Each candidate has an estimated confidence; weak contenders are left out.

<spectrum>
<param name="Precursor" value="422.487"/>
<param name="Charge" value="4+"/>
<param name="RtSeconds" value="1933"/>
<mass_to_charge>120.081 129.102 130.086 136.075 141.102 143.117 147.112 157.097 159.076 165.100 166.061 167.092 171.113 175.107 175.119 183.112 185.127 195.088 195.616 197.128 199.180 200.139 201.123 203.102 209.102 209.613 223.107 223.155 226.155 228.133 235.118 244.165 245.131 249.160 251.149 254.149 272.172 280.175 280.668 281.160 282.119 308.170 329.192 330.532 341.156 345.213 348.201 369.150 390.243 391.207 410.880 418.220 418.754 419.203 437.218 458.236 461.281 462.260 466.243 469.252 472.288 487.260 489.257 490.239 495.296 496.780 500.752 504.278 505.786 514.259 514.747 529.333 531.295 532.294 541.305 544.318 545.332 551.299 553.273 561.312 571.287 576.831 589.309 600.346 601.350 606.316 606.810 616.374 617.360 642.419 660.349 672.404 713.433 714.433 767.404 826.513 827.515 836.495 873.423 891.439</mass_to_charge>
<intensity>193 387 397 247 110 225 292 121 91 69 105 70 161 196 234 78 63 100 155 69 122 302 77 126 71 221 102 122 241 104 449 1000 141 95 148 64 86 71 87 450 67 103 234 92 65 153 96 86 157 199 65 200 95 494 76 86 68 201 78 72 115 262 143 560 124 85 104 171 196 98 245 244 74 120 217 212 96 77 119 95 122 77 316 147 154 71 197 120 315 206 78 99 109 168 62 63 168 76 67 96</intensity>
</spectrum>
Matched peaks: 147.112: y1 +K | 244.165: y2 +P | 345.213: y3 +T | 529.333: y5 +AL | 642.419: y6 +L | 390.243: y7 2+ +H | 836.495: y8 +G | 418.754: y8 2+ | 462.260: y9 2+ +S | 505.786: y10 2+ +S | 541.305: y11 2+ +A | 129.102: y1-H2O | 130.086: y1-NH3 | 226.155: y2-H2O | 496.780: y10-H2O 2+ | 532.294: y11-H2O 2+ | 617.360: y13-H2O 2+ | 281.160: b3-H2O | 418.220: b4-H2O | 419.203: b4-NH3 | 209.613: b4-H2O 2+ | 489.257: b5-H2O | 490.239: b5-NH3 | 245.131: b5-H2O 2+ | 589.309: b6-NH3 | 660.349: b7-NH3 | 891.439: b10-NH3 | 514.259: b11-H2O 2+ | 514.747: b11-NH3 2+ | 571.287: b12-NH3 2+ | 606.316: b13-H2O 2+ | 606.810: b13-NH3 2+ | 143.117: GL-CO internal | 159.076: AS internal | 167.092: GH-CO internal | 171.113: GL internal | 185.127: LA internal | 195.088: GH internal | 209.102: HA internal | 223.155: LH-CO internal | 251.149: LH internal | 282.119: SGH internal | 308.170: GLH internal | 369.150: SSGH internal
Proposed sequence: QGLHAVASSGHLALTPK (99%)
Mods: none; Intensity explained: 56%; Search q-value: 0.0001; Protein: Cytochrome p450 superfamily protein (TGGT1_315770, S7UM31); Species: Toxoplasma gondii; Measured neutral mass: 1685.919 Da; Residues the ladder does not order: Q1-V6, A13-L14
Likely also present: TTPHILIGTPGR (3+), giving 175.119: y1 | 203.102: b2 | 329.192: y3 | 487.260: y5 | 600.346: y6 | 713.433: y7 | 826.513: y8

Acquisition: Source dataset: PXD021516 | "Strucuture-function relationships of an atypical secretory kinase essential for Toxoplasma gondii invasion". Origin (species): Toxoplasma gondii GT1. Digestion was done with trypsin. Measurements were performed with Q Exactive Plus as the instrument.